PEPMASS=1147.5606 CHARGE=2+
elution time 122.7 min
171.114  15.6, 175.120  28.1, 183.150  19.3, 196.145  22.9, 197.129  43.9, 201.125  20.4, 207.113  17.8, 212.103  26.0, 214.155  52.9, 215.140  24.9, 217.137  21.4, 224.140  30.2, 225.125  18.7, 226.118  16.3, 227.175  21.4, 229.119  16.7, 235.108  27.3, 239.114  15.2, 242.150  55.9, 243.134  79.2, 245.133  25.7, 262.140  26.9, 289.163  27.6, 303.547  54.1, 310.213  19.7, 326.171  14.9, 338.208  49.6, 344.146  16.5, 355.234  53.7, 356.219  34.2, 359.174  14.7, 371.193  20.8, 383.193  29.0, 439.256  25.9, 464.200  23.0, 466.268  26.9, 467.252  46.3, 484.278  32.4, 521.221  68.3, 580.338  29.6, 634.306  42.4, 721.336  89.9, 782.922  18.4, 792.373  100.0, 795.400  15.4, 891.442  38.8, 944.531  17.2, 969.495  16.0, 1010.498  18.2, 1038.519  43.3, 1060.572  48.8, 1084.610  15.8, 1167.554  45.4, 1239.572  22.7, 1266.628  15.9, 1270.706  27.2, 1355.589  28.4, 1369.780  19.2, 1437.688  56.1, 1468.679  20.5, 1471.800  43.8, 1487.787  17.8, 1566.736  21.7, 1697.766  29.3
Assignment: QLLELMEGNVEFVASLGSDDK, 0.99
PTMs: none; Elemental formula: C99H160N24O36S; Theoretical neutral mass: 2293.1148 Da; Precursor mass error: -3.5 ppm; Matched intensity: 63%; Measured neutral mass: 2293.107 Da; Order taken from the database: Q1-L2, G8-N9, S18-D19, D20-K21
Peak assignments: int(VA) = 171.11; int(SL) = 201.13; a2 = 214.16; int(LE-CO) = 215.14; int(LM-CO) = 217.14; b2-H2O = 224.14; b2-NH3 = 225.13; int(LL) = 227.18; int(VE) = 229.12; b2 = 242.15; int(LE) = 243.13; int(LM) = 245.13; y2 = 262.14; b3-NH3 = 338.21; b3 = 355.23; int(LLE) = 356.22; y4 = 464.20; b4-H2O = 466.27; b4-NH3 = 467.25; b4 = 484.28; y5 = 521.22; b5-NH3 = 580.34; y6 = 634.31; y7 = 721.34; y8 = 792.37; y9 = 891.44; b9-H2O = 1010.50; y10 = 1038.52; y11 = 1167.55; y12 = 1266.63; y14 = 1437.69; y15 = 1566.74; y16 = 1697.77

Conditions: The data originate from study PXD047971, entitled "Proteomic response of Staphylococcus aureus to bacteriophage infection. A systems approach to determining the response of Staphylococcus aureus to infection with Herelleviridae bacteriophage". The sample was taken from Staphylococcus aureus. Conditions of this sample: strain: SA191REV (sequence type 239); material: cells; medium: LB. The sample was digested using trypsin. MS instrument: Q Exactive HF.